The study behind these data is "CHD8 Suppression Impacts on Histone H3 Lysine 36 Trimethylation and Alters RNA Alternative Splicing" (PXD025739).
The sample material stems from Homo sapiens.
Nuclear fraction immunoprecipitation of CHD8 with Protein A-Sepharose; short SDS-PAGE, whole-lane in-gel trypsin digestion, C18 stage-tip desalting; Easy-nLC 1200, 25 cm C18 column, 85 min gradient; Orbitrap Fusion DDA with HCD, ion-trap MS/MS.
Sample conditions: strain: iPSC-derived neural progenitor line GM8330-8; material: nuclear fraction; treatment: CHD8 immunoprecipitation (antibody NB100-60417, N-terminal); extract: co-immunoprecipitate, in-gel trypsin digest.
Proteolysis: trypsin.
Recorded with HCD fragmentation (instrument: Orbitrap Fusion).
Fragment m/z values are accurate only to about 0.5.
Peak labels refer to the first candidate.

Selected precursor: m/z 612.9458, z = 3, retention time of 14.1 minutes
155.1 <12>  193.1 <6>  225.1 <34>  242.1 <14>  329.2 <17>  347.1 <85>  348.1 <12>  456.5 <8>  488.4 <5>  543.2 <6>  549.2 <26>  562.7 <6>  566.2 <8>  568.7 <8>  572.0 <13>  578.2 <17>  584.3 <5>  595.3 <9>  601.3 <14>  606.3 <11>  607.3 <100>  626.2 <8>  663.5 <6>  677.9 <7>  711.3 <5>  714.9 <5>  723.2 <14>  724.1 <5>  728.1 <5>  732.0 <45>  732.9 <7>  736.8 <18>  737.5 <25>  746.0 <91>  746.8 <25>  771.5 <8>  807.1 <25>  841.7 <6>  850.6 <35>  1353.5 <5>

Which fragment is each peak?
y2 +SS (193.1); y4 +PG (347.1); y9^2+ (456.5); y12^2+ +GQD (606.3); y14^2+ +QD (728.1); y15^2+ +S (771.5); y16^2+ +A (807.1); y17^2+ +S (850.6); b2 +HS (225.1); b6 (626.2); b13 (1353.5); b14^2+ +H (746.0); b16^3+ +PG (549.2); y4-18 (329.2); y11-18^2+ (568.7); b14-18^2+ (736.8); y11^2+ or b17^3+ (578.2); precursor-18^3+ (607.3)

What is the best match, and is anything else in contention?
{"HSASQDGQDTIRGHPGSS": "99%"}

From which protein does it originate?
Filaggrin (FLG, P20930), residues 831 to 848.

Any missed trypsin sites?
The sequence shows 1: after R12.